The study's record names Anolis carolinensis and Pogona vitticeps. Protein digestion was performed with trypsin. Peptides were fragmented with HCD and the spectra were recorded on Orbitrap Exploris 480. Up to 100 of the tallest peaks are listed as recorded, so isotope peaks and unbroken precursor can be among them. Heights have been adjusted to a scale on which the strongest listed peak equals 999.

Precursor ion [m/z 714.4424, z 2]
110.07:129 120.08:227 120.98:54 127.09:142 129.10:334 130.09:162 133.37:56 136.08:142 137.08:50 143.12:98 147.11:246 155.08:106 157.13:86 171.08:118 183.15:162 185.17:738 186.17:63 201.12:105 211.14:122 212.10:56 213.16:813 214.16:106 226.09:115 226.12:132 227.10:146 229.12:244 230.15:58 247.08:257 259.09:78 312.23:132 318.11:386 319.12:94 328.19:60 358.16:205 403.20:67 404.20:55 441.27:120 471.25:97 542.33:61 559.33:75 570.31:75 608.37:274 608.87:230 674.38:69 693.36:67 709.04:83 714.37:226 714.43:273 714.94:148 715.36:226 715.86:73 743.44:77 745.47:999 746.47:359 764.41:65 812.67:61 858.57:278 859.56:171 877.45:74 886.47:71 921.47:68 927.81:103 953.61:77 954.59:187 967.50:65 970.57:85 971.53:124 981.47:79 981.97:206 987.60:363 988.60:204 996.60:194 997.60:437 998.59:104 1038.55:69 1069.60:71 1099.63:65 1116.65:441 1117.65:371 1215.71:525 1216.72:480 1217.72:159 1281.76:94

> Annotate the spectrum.
  120.08 imm(F)
  129.10 y1-18
  130.09 y1-17
  147.11 y1
  183.15 int LP-28
  185.17 a2
  186.17 a2 13C
  201.12 int VE-28
  211.14 int LP
  213.16 b2
  214.16 b2 13C
  229.12 int VE
  259.09 int EE
  312.23 b3
  358.16 int VEE
  441.27 b4
  471.25 int VEEL
  570.31 b5
  608.37 y10^2
  608.87 y10^2 13C
  745.47 y6
  746.47 y6 13C
  858.57 y7
  970.57 y8-17
  987.60 y8
  988.60 y8 13C
  1099.63 y9-17
  1116.65 y9
  1117.65 y9 13C
  1215.71 y10
  1216.72 y10 13C
  1217.72 y10 13C2
  1281.76 b11

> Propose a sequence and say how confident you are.
LVVEELPVRFVK
Match probability: 99%

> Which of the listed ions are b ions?
b2, b3, b4, b5 and b11.

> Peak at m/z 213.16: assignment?
The signal at m/z 213.16 is annotated b2: the first 2 residues (LV), charge 1+.

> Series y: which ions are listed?
y1, y6, y7, y8, y9 and y10.

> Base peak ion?
The peak at m/z 745.47 is assigned to y6, which represents the last 6 residues (PVRFVK), charge 1+.